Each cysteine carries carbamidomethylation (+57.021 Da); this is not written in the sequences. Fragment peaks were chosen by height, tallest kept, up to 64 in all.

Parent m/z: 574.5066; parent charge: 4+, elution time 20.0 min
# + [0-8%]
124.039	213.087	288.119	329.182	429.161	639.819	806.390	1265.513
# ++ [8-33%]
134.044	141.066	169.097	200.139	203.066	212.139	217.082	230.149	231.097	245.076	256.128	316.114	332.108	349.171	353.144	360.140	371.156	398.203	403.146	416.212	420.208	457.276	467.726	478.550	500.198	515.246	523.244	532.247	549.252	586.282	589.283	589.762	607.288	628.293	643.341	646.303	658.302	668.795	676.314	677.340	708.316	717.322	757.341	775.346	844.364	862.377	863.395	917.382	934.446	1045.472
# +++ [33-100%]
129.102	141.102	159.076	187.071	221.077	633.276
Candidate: GETKTEESPASDEAGEKEAKSD [near certain]
PTMs: none
Elemental formula: C91H147N25O44
Precursor mass error: -2.6 ppm
Bonds covered: 18 of 21
From protein: Non-histone chromosomal protein HMG-14 (HMGN1, P05114)
Residues: 79-100
Labelled peaks:
134.044 → y1
141.102 → int PA-CO
159.076 → a2
169.097 → int PA
187.071 → b2
200.139 → int AK
203.066 → y2-H2O
212.139 → int TK-H2O
213.087 → int ET-H2O
217.082 → int ES
221.077 → y2
230.149 → int TK
231.097 → int ET
245.076 → int DE
256.128 → int SPA
288.119 → b3
316.114 → int DEA
329.182 → int KEA
332.108 → int SDE
349.171 → y3
360.140 → int TEE
371.156 → int PASD
398.203 → b4-H2O
403.146 → int ASDE
416.212 → b4
420.208 → y4
457.276 → int KEAK
467.726 → y9++
478.550 → y14+++
500.198 → int PASDE
523.244 → y10-H2O++
532.247 → y10++
549.252 → y5
589.762 → y11++
628.293 → b6-H2O
633.276 → y12++
646.303 → b6
668.795 → y13++
677.340 → y6
708.316 → y14-H2O++
717.322 → y14++
757.341 → b7-H2O
775.346 → b7
806.390 → y7
844.364 → b8-H2O
862.377 → b8
934.446 → y9
1045.472 → y10-H2O

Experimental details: Species: Homo sapiens. Conditions of this sample: clinical group: histologically normal; time: fetal; material: liver; extract: basic reversed-phase peptide fractionation; method: basic reversed-phase fractionation, LTQ Orbitrap Elite; fraction: 27. Dissociation method: HCD.